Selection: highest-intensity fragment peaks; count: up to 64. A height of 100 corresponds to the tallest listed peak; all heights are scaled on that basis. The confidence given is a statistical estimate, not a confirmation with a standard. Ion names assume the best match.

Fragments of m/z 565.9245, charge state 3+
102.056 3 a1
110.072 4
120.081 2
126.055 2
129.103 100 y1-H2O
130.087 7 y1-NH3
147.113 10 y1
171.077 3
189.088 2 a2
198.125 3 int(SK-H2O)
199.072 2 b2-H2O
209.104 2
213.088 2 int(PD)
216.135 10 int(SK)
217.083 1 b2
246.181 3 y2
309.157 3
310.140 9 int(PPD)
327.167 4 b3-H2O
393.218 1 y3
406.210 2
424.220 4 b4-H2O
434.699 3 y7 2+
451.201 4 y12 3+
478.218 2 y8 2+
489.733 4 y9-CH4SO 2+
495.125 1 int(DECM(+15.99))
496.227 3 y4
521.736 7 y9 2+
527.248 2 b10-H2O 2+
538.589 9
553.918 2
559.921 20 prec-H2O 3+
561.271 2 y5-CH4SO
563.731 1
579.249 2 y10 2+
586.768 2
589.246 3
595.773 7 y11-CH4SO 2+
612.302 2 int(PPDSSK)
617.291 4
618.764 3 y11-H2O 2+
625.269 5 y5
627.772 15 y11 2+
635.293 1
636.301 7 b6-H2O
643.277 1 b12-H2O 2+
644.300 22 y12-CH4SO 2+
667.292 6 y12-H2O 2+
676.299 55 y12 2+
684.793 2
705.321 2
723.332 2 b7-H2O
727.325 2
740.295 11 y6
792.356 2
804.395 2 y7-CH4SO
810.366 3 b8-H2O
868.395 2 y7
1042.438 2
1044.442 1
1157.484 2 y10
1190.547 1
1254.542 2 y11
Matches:
- ESKPPDSSKDECM(+15.99)VK: very high
Molecular formula: C68H114N18O28S2
Mass error: +1.5 ppm
Explained intensity: 87%
Protein: Serotransferrin (TF, Q29443)
Protein positions: 351-365
Precursor neutral mass: 1694.752 Da

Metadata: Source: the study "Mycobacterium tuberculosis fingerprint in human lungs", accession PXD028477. The study covers Homo sapiens and Mycobacterium tuberculosis H37Rv. Digestion enzyme: trypsin. The measurements were made on Q Exactive HF-X.